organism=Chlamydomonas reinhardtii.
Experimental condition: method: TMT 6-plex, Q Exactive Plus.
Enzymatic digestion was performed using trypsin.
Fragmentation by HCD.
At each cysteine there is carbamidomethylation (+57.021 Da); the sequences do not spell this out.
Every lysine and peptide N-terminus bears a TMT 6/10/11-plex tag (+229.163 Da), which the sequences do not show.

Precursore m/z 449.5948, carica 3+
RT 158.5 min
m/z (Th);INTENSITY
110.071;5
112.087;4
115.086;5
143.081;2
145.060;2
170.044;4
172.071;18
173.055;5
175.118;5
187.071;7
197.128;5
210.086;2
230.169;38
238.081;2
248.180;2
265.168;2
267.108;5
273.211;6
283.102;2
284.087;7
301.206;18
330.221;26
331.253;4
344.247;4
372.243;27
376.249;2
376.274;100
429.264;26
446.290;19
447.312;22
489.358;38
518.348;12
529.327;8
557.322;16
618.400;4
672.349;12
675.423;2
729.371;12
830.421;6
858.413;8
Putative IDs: {"AAGQDGEIK": "99%"}
Formula: C52[13C]8H101N13[15N]2O19
Precursor error: +1.4 ppm
Intensity explained: 68%
Bond coverage: 8 of 8
Source protein: Calpain catalytic domain-containing protein (CHLRE_10g448850v5, A0A2K3DB06)
Protein positions: 820-828
Order not shown by the fragments: none
Annotation:
376.274  y1
489.358  y2
618.400  y3
675.423  y4
301.206  b1
372.243  b2
429.264  b3
557.322  b4
672.349  b5
729.371  b6
858.413  b7
273.211  a1
344.247  a2
529.327  a4
830.421  a7
145.060  internal DG-CO
173.055  internal DG
187.071  internal GE
230.169  tag ion